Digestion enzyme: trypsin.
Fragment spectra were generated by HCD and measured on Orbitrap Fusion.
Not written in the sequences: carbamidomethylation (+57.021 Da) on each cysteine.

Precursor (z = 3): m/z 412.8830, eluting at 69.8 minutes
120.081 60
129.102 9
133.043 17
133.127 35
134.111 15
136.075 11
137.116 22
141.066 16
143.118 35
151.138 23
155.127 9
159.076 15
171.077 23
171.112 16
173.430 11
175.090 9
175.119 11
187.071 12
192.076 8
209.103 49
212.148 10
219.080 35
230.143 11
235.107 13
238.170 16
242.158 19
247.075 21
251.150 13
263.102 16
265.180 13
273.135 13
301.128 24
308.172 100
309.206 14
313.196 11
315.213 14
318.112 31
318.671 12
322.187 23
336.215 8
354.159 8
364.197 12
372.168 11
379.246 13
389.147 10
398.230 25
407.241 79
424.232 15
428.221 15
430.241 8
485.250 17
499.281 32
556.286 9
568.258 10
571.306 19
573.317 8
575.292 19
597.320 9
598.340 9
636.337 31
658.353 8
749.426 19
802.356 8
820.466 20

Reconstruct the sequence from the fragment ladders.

The precursor is at m/z 412.8830, its charge is 3+, and its neutral mass is 1235.627 Da.

The y-ion series, read from the C-terminus, with a start of 19.018 (water plus a proton):
y1 151.138: +132.120 = K(+4.03)
y2 265.180: +114.042 = N
y3 336.215: +71.035 = A
y4 499.281: +163.066 = Y
y5 636.337: +137.056 = H
y6 749.426: +113.089 = L/I
y7 820.466: +71.040 = A
Last y ion to whole peptide (MH+): 416.17 = a stretch that the mass alone does not identify

Reading, N- to C-terminus: (416.17 Da)ALHYANK(+4.03) (unresolved stretches are given as masses). L = Leu or Ile.

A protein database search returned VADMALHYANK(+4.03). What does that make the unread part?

The gap of 416.17 is VADM, calculated 416.173.
Whole peptide: calculated 1235.627 Da, measured 1235.627.

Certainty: very strong
Peaks accounted for: 133.13 (y1-H2O); 134.11 (y1-NH3); 136.08 (immonium Y); 143.12 (a2); 151.14 (y1); 171.11 (b2); 265.18 (y2); 318.67 (y5 2+); 336.22 (y3); 499.28 (y4); 636.34 (y5); 749.43 (y6); 820.47 (y7)